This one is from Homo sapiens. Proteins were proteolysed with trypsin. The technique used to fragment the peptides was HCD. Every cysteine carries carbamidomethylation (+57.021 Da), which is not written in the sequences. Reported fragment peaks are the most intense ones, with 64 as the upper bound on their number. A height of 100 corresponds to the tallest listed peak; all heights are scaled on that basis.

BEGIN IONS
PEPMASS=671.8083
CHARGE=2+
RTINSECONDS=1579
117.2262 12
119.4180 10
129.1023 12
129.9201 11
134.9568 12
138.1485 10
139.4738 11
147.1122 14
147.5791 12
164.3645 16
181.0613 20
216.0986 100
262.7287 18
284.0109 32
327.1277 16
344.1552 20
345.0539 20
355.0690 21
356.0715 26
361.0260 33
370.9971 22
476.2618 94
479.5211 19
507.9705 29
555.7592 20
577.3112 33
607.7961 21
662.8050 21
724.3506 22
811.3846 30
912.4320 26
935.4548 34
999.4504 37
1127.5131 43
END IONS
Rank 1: SQQSTSM[Oxidation]TPFGR
Confidence: 0.99
Modifications: oxidation on M7
Chemical formula: C54H87N17O21S
Calculated mass: 1341.5983 Da
Mass error: +2.8 ppm
Cleavages seen: 7 of 11
From protein: Zinc finger protein 398 (ZNF398, Q8TD17)
Location: 300-311
Residues the ladder does not order: S1-Q2, P9-R12
Interpreted peaks: 476.2618 (y4), 577.3112 (y5), 724.3506 (y6), 811.3846 (y7), 912.4320 (y8), 999.4504 (y9), 1127.5131 (y10), 216.0986 (b2), 344.1552 (b3), 935.4548 (y9-CH4SO), 327.1277 (b3-NH3), 662.8050 (precursor-H2O(2+))